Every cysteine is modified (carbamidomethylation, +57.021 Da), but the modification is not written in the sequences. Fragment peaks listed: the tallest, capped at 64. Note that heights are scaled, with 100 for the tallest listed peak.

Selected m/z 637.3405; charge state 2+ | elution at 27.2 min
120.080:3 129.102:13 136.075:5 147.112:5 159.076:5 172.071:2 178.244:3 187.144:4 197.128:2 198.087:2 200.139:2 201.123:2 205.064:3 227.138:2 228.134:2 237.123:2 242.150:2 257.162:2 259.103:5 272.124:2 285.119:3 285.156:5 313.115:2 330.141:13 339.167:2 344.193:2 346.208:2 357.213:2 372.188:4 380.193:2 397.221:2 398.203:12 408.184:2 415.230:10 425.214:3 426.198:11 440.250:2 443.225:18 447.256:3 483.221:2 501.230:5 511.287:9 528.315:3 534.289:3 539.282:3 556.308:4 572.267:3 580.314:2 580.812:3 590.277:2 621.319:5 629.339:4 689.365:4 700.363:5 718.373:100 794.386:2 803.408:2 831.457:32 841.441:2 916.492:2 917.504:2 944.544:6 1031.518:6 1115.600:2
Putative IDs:
1. ASGNIIPSSTGAAK 0.99
Modifications: none
Chemical formula: C53H92N16O20
Theoretical neutral mass: 1272.6674 Da
Error: -0.7 ppm
Intensity explained: 74%
Observed mass: 1272.666 Da
Cleavage: one end was not made by the enzyme
Stretches of unproven order: A1-S2, G3-N4, G11-A13
Identified fragments:
  129.10 y1-H2O
  147.11 y1
  159.08 b2
  172.07 internal GN
  198.09 b3-H2O
  200.14 y2-H2O
  201.12 y2-NH3
  228.13 internal NI
  259.10 internal SGN
  272.12 internal PSS
  285.16 internal GNI
  313.12 b4-NH3
  330.14 b4
  346.21 y4
  372.19 internal SGNI
  415.23 a5
  425.21 b5-H2O
  426.20 b5-NH3
  443.23 b5
  447.26 y5
  501.23 internal PSSTGA
  528.32 a6
  534.29 y6
  539.28 b6-NH3
  556.31 b6
  621.32 y7
  700.36 y8-H2O
  718.37 y8
  831.46 y9
  944.54 y10
  1115.60 y12

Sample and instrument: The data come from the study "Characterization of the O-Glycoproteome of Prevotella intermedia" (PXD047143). The biological material was derived from Prevotella intermedia ATCC 25611 = DSM 20706. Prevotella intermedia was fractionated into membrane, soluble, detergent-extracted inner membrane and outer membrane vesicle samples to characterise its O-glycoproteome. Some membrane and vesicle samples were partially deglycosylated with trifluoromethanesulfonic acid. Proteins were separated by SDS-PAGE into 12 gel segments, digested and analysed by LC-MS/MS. Sample details: strain: ATCC 25611. Proteins were subjected to digestion with trypsin. These spectra were measured on Orbitrap Fusion Lumos.